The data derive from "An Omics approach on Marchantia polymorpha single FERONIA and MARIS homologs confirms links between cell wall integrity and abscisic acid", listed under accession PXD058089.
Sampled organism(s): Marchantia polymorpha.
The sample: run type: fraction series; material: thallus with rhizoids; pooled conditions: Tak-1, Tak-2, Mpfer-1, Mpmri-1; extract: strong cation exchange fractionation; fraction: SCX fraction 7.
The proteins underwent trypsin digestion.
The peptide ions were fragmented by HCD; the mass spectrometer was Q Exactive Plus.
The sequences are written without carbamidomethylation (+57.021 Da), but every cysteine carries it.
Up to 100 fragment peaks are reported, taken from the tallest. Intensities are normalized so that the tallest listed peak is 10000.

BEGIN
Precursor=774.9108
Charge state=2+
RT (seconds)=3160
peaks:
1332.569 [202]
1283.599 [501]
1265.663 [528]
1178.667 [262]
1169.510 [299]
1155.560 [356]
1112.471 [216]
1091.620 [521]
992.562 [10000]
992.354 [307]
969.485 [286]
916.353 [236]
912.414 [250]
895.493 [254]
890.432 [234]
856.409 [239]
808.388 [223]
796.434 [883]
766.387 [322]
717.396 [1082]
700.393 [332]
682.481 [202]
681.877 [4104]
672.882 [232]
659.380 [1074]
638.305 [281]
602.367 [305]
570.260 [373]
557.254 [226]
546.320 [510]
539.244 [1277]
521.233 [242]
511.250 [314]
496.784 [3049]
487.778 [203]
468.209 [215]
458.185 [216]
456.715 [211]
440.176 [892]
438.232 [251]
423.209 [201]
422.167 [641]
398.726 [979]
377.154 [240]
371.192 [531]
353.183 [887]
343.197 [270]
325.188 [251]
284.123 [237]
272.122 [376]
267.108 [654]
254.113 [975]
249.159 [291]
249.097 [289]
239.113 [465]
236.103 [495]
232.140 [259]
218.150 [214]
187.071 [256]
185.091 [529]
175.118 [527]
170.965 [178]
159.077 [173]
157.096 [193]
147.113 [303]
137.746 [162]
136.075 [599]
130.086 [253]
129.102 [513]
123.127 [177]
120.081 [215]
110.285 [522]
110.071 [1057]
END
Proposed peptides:
  DAPSSVPVHGGVTIGR, 0.99
Modifications: none
Molecular formula: C66H109N21O22
Explained intensity: 70%
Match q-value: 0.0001
Residues the ladder does not order: P7-V8, G11-I14
Peak identities: 992.562 is y10 | 681.877 is y14²⁺ | 496.784 is y10²⁺ | 539.244 is b6-H2O | 717.396 is y15²⁺ | 659.380 is y7 | 110.071 is immonium H | 398.726 is y8²⁺ | 254.113 is internal PSS-H2O | 440.176 is b5-H2O | 796.434 is y8 | 371.192 is internal PSSV | 185.091 is internal PS | 175.118 is y1 | 1091.620 is y11 | 129.102 is internal GV-CO | 546.320 is y11²⁺ | 272.122 is internal PSS | 766.387 is p-NH3²⁺ | 602.367 is y6 | 1178.667 is y12 | 232.140 is y2 | 187.071 is b2 | 284.123 is b3 | 890.432 is b9 | 557.254 is b6 | 458.185 is b5 | 487.778 is y10-H2O²⁺ | 157.096 is internal GV | 159.077 is a2